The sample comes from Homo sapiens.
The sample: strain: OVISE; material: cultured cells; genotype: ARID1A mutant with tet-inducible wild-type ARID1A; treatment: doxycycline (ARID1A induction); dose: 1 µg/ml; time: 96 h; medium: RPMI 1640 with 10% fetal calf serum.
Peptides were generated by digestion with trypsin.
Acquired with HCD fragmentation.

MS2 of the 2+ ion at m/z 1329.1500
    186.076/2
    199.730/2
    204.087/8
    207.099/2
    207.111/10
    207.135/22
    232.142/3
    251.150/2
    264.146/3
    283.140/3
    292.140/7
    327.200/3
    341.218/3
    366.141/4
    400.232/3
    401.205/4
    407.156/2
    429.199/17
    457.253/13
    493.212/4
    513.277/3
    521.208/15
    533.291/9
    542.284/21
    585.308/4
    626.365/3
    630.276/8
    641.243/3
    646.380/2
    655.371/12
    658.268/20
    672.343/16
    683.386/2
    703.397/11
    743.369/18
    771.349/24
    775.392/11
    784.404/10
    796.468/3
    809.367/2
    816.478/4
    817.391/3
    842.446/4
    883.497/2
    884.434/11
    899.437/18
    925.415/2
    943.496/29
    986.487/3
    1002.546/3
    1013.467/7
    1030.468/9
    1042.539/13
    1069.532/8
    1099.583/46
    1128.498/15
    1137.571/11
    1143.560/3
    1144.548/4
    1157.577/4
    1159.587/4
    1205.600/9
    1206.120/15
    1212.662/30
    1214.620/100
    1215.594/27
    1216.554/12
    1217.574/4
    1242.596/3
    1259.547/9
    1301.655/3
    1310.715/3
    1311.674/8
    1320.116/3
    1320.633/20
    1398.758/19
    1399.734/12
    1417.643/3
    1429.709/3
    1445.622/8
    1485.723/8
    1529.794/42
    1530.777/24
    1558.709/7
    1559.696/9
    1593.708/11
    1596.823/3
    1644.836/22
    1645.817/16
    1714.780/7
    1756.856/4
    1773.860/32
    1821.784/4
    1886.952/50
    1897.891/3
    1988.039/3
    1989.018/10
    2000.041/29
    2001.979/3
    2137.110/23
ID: NDPGHHIIEDMWLGVTVASQGPAGR
Confidence: high, 99%
Elemental formula: C115H177N35O36S | Error: +1.4 ppm | Backbone bonds with an ion: 19 of 24
Peak annotations: 232.14 y2+ +GR; 400.23 y4+ +PA; 457.25 y5+ +G; 585.31 y6+ +Q; 672.34 y7+ +S; 743.37 y8+ +A; 842.45 y9+ +V; 943.50 y10+ +T; 1099.58 y12+ +GV; 1212.66 y13+ +L; 1398.76 y14+ +W; 1529.79 y15+ +M; 1644.84 y16+ +D; 1773.86 y17+ +E; 1886.95 y18+ +I; 2000.04 y19+ +I; 2137.11 y20+ +H; 1137.57 y21++ +H; 1214.62 y23++ +PG; 521.21 b5+; 658.27 b6+ +H; 771.35 b7+ +I; 884.43 b8+ +I; 1013.47 b9+ +E; 1128.50 b10+ +D; 1259.55 b11+ +M; 1445.62 b12+ +W; 1558.71 b13+ +L; 1714.78 b15+ +GV; 1756.86 y17-NH3+; 1157.58 y22-NH3++; 1205.60 y23-H2O++; 1206.12 y23-NH3++; 366.14 b4-H2O+; 641.24 b6-NH3+; 899.44 b16-H2O++; 1897.89 b17-NH3+; 493.21 a5+; 630.28 a6+; 1320.63 p-NH3++; 251.15 int HI; 283.14 int QGP; 292.14 int PGH; 429.20 int PGHH; 542.28 int PGHHI; 655.37 int PGHHII